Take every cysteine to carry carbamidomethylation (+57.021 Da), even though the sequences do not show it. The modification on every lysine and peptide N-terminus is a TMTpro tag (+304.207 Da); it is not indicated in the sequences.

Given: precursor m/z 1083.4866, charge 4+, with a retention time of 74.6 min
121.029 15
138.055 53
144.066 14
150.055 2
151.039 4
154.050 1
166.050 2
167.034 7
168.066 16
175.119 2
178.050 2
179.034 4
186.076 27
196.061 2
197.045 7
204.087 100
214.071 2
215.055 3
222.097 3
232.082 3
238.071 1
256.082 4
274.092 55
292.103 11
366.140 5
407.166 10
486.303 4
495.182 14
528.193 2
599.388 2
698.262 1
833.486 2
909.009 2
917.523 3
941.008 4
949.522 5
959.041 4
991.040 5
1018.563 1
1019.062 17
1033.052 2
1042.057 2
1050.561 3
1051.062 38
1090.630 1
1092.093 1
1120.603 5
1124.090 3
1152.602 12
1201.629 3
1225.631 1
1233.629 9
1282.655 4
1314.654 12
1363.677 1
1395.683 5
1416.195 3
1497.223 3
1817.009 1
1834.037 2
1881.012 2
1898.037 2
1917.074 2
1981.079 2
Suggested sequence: unassigned
Neutral mass: 4329.917 Da

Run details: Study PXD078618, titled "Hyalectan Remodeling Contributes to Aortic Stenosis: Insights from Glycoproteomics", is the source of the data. Species of origin: Homo sapiens. Sample details: material: aortic valve leaflet; extract: guanidine HCl extract, glycopeptide enriched (HILIC-Z); multiplexed groups: control valve, noncalcified and calcified regions of diseased valve, pooled reference. Proteins were digested with trypsin. The mass spectrometer used was Orbitrap Ascend, with HCD as the fragmentation method.